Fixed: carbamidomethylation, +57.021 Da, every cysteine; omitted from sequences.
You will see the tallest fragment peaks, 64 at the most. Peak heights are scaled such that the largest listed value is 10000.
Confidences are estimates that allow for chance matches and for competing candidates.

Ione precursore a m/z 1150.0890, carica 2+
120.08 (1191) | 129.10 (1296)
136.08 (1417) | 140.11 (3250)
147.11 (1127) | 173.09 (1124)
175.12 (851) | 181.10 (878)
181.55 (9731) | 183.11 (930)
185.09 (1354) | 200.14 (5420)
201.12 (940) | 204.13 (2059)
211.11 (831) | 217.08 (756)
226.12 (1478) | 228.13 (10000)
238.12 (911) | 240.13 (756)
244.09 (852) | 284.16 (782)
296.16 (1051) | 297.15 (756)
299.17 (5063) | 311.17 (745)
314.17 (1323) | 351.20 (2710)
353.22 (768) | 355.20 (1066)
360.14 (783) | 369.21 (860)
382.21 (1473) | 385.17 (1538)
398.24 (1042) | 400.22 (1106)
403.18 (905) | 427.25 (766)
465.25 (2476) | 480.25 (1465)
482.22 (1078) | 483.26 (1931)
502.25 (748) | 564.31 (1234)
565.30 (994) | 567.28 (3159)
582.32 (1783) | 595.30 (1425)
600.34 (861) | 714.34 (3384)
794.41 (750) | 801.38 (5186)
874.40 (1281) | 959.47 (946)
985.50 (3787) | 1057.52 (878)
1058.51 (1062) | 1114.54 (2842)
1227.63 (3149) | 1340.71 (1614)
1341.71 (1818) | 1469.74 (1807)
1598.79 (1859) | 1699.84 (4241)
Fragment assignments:
147.11 y1 +K
204.13 y2 +G
351.20 y3 +F
480.25 y4 +E
567.28 y5 +S
714.34 y6 +F
801.38 y7 +S
985.50 y8 +K(prop)
1114.54 y9 +E
1227.63 y10 +L
1340.71 y11 +I
1469.74 y12 +E
1598.79 y13 +E
1699.84 y14 +T
228.13 b2 +NL
299.17 b3 +A
400.22 b4 +T
600.34 b6 +TV
959.47 b9 +TEE
129.10 y1-H2O
211.11 b2-NH3
382.21 b4-H2O
483.26 b5-H2O
582.32 b6-H2O
200.14 a2
173.09 int. AT
183.11 int. TV-H2O
201.12 int. TV
217.08 int. SE
296.16 int. EK(prop)-H2O
314.17 int. EK(prop)
360.14 int. TEE
427.25 int. LEK(prop)
120.08 imm. F
1341.71 y11 13C
Proposed peptide: NLATTVTEEILEK(prop)SFSEFGK [90%]
Matched intensity: 66%
Protein match: Heterogeneous nuclear ribonucleoprotein R (HNRNPR, O43390)
Residues: 347-366
Protein's organism: Homo sapiens
Neutral mass: 2298.163 Da
Order taken from the database: N1-L2, T5-V6

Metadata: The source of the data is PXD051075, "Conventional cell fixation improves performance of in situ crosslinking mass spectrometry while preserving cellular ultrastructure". The study's record names Escherichia coli and Homo sapiens. Recorded for this sample: strain: A549; material: cells; treatment: 4% formaldehyde fixation; dose: 1 mM labeling reagent; time: 30 min labeling; medium: Ham's F-12K with 10% FBS. Proteins were proteolysed with trypsin. Instrument: Orbitrap Eclipse, HCD.